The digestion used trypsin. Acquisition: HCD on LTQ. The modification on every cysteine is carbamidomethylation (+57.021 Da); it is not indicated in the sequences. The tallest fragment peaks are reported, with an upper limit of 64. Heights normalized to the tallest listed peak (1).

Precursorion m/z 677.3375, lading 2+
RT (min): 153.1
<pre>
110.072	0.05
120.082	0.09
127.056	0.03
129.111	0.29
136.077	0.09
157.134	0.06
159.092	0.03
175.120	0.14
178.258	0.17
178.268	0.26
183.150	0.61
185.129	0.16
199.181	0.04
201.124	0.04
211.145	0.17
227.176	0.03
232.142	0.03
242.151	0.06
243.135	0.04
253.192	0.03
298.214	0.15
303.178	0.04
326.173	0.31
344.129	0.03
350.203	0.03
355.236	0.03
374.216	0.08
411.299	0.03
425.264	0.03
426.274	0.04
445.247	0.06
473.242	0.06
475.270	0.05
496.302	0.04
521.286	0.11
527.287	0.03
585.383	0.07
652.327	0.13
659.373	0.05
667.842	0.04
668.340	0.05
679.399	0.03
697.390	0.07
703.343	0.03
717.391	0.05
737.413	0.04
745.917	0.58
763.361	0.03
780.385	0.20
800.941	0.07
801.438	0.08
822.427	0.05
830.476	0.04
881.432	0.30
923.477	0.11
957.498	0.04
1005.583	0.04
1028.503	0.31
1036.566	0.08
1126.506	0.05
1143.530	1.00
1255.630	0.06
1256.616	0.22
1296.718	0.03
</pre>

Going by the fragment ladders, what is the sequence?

Precursor at m/z 677.3375 and 2+, hence neutral mass 1352.660 Da.

Starting from water plus a proton (19.018), the y series reads from the C-terminus:
y1 175.120: +156.102 = R
y2 303.178: +128.058 = Q
y3 374.216: +71.038 = A
y4 521.286: +147.070 = F
y5 652.327: +131.041 = M
y6 780.385: +128.058 = Q
y7 881.432: +101.047 = T
y8 1028.503: +147.071 = F
y9 1143.530: +115.027 = D
y10 1256.616: +113.086 = L/I
How far from the last y ion to MH+? 97.05 = P

Reading the b ions from the N-terminus, with a proton (1.007) as the start:
b2 211.145: +210.138 = a gap, perhaps L/I + P
b3 326.173: +115.028 = D
b4 473.242: +147.069 = F

Peptide matched to the spectrum: PIDFTQMFAQR, computed mass 1352.655 Da. The mass differences alone cannot distinguish L from I.

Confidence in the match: 99%
Explained peaks: imm F at 120.082, y_1 at 175.120, a_2 at 183.150, b_2 at 211.145, y_2 at 303.178, b_3 at 326.173, y_3 at 374.216, a_4 at 445.247, b_4 at 473.242, y_4 at 521.286, y_5 at 652.327, y_6-17 at 763.361, y_6 at 780.385, y_7 at 881.432, y_8 at 1028.503, y_9-17 at 1126.506, y_9 at 1143.530, y_10 at 1256.616